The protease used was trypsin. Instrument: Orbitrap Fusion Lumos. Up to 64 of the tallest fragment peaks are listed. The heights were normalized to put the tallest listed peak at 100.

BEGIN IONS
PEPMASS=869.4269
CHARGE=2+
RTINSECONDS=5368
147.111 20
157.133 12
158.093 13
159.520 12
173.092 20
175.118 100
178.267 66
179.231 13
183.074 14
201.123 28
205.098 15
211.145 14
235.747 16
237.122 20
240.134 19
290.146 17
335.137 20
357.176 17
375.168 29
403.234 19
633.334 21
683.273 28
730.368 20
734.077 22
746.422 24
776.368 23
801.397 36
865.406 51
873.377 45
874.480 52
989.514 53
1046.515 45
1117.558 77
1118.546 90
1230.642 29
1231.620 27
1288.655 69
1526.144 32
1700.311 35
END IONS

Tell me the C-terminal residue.
Arginine, i.e. R.

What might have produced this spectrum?
ATYNGLEDQLMVIDR [99%]

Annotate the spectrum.
158.093,y1-NH3
173.092,b2
175.118,y1
290.146,y2
335.137,int(YNG)
357.176,int(DQL)
403.234,y3
633.334,y5
746.422,y6
874.480,y7
989.514,y8
1118.546,y9
1231.620,y10
1288.655,y11

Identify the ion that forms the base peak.
You are looking at y1 at m/z 175.118, which corresponds to the last residue (R), charge 1+.

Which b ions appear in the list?
b2.

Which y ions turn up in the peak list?
y1, y2, y3, y5, y6, y7, y8, y9, y10 and y11.